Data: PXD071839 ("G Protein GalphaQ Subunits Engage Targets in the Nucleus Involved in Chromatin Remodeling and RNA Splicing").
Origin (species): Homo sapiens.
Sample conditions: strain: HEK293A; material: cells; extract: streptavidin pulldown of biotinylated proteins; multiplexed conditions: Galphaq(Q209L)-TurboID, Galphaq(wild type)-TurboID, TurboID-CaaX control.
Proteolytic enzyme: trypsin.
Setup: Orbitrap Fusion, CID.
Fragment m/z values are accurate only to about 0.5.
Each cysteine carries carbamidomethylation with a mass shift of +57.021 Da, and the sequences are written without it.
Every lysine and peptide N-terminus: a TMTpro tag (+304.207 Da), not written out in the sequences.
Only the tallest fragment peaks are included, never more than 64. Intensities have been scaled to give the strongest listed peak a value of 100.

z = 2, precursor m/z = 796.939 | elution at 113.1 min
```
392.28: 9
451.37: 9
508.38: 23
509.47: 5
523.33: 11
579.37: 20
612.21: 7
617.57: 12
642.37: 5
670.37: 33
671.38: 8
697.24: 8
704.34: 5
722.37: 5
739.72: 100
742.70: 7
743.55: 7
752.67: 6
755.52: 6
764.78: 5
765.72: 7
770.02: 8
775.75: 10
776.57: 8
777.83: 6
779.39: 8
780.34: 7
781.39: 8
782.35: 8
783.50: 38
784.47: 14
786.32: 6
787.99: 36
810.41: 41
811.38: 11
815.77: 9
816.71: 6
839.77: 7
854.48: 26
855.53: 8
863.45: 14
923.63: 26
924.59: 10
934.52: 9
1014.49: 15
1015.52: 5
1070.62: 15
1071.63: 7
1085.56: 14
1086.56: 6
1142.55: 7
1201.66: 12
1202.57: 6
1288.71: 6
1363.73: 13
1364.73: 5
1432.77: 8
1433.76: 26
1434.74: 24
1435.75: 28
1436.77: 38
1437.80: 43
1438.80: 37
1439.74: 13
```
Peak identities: y1 451.37; y2 508.38; y3 579.37; y5 810.41; y6 923.63; y7 1070.62; y8 1201.66; b1 392.28; b2 523.33; b3 670.37; b4 783.50; b5 854.48; b6 1014.49; b7 1085.56; b8 1142.55; y4-NH3 722.37; a3 642.37; a4 755.52; prec-H2O++ 787.99; y2 isotope 509.47; b3 isotope 671.38; b4 isotope 784.47; y5 isotope 811.38; b5 isotope 855.53; y6 isotope 924.59; b6 isotope 1015.52; y7 isotope 1071.63; b7 isotope 1086.56; y8 isotope 1202.57
Sequence: SMFIACAGK
Probability correct: 99%
Modifications: only the fixed ones
Monoisotopic mass: 1591.8712 Da
Explained intensity: 46%
Backbone bonds with an ion: 8 of 8
Source protein: DNA polymerase alpha catalytic subunit (POLA1, P09884)
Taxon: Homo sapiens